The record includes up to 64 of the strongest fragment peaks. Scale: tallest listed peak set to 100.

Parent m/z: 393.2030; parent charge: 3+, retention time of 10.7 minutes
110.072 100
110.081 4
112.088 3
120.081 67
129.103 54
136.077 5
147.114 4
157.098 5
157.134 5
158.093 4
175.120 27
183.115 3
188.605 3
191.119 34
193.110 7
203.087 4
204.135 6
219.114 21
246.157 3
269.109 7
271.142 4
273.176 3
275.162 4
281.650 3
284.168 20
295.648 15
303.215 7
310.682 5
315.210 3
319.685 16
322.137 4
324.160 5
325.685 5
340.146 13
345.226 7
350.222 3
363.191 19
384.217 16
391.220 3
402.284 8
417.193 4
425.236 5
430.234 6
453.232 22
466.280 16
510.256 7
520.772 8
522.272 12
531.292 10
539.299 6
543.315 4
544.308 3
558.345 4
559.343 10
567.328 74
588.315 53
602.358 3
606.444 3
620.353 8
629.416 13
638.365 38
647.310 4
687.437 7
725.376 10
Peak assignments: {"175.120": "y1 +R", "246.157": "y2 +A", "345.226": "y3 +V", "531.292": "y5 +GE", "588.315": "y6 +G", "725.376": "y7 +H", "363.191": "y7(2+)", "520.772": "y10(2+) +MAI", "269.109": "b2 +HM", "340.146": "b3 +A", "453.232": "b4 +I", "295.648": "b5(2+) +H", "647.310": "b6 +G", "324.160": "b6(2+)", "417.193": "b8(2+) +GE", "158.093": "y1-17", "322.137": "b3-18", "425.236": "a4", "110.072": "imm(H)", "112.088": "imm(R-17)"}
Leading candidate: HMAIHGGEVAR, probability 0.99
Mods: none; Elemental formula: C49H80N18O14S; Precursor mass error: +4.2 ppm; Cleavages seen: 9 of 10; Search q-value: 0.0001; Protein: acetyl-CoA C-acetyltransferase (SAMN02745219_03168, A0A1M6LK81); Location: 155-165

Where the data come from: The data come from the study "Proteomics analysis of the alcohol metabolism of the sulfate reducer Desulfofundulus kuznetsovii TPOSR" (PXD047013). The sample was sourced from Desulfofundulus sp. TPOSR. Sample conditions: strain: TPOSR (DSM 110707); genome: GCF_011393055.1; material: cells; treatment: lactate (20 mM) as electron donor; time: mid-exponential phase. Proteolytic enzyme: trypsin. Acquired on Orbitrap Exploris 480 with HCD.